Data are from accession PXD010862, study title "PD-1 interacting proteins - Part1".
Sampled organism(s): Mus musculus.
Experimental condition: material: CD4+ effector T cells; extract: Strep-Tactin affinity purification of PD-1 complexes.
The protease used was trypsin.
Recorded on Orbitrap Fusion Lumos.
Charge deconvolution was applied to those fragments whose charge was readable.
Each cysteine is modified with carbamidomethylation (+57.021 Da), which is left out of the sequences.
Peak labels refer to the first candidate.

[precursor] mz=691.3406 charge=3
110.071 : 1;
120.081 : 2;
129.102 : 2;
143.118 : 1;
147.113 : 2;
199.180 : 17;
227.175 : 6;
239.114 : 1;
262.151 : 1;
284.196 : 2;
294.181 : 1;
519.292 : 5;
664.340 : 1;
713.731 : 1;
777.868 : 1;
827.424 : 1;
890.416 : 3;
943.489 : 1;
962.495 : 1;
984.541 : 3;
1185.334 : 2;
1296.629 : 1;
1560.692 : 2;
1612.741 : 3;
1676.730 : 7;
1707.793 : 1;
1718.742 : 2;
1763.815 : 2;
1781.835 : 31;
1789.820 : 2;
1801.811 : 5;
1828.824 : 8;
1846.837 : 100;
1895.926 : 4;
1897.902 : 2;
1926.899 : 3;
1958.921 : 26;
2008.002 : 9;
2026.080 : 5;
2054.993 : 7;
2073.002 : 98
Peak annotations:
147.11  y1
294.18  y2
519.29  y5
1560.69  y15
1958.92  y19
227.18  b2
284.20  b3
1707.79  b17
129.10  y1-H2O
1781.84  y18-CH4SO
199.18  a2
120.08  imm(F)
Leading candidate: IIGLDQVAGM(+15.99)SETALPGAFK with a calcium ion in place of two protons (+37.947 Da); the site is not settled [tentative, 40%]
Measured neutral mass: 2071.000 Da